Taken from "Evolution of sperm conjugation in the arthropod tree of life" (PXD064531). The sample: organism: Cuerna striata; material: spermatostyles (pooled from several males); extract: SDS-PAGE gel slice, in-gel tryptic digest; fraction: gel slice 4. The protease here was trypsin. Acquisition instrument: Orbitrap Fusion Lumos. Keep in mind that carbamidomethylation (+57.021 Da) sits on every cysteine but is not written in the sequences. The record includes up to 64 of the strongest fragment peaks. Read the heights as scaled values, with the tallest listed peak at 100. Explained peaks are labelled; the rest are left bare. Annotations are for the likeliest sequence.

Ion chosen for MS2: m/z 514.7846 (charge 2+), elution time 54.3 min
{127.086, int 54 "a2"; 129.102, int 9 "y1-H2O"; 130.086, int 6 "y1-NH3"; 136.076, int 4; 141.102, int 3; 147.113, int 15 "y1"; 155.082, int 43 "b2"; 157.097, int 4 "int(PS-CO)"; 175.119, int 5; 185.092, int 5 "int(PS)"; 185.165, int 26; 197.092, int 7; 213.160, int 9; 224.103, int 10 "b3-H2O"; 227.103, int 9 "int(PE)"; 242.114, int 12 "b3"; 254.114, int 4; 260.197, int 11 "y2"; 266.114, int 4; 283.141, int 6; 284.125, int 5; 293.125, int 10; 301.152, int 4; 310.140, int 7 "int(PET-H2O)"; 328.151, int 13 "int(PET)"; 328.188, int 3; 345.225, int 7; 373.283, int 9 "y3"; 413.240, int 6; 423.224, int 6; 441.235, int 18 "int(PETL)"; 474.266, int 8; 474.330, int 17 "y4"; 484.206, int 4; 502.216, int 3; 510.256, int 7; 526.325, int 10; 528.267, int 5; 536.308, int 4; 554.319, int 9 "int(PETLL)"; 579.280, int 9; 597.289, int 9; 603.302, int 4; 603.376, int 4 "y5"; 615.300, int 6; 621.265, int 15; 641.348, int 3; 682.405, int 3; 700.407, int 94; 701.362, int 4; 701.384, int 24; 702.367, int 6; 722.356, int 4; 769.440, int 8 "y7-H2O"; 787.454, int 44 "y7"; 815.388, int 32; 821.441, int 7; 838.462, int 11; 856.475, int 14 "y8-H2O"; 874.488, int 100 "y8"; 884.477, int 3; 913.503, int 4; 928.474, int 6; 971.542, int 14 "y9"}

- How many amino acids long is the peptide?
  10 residues.

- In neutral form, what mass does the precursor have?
  1027.555 Da, which is the difference m/z − 1.00728 multiplied by 2.

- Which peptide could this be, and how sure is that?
  1) GPSSPETLLK, probability 99%